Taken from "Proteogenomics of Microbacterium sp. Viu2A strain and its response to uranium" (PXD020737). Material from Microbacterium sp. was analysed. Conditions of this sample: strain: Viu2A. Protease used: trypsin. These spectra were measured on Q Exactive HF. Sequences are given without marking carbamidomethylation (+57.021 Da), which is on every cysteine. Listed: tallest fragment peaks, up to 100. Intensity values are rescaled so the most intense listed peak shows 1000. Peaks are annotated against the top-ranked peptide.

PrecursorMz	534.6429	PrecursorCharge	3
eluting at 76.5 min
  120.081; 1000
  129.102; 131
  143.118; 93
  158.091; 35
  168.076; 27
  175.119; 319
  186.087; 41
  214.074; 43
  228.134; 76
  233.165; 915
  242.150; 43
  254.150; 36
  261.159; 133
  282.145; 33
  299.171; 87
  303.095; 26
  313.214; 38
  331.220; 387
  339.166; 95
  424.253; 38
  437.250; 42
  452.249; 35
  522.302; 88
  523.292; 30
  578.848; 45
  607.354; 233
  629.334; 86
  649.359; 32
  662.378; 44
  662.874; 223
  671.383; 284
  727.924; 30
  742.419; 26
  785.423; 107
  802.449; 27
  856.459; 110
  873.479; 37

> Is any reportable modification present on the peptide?
No reportable modification.

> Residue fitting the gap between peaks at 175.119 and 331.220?
The spacing of 156.101 matches arginine (R), whose residue mass is 156.101.

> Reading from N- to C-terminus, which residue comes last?
Arginine [R].

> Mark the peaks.
175.119 y1, 331.220 y2, 802.449 y7, 873.479 y8, 437.250 y8++, 522.302 y10++, 578.848 y11++, 607.354 y12++, 671.383 y13++, 727.924 y14++, 261.159 b2, 158.091 y1-NH3, 629.334 y5-NH3, 785.423 y7-NH3, 856.459 y8-NH3, 662.378 y13-H2O++, 662.874 y13-NH3++, 233.165 a2, 186.087 internal QG, 228.134 internal GLG, 242.150 internal IQ, 299.171 internal IQG, 120.081 immonium F

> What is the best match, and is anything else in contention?
FIQGLGLAGVTVDRR [99%]

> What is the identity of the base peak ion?
m/z 120.081 is assigned as immonium F, that is, the immonium ion of phenylalanine.

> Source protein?
50S ribosomal protein L20 (rplT, A0ACD4B9R3, Microbacterium maritypicum), residues 79 to 93.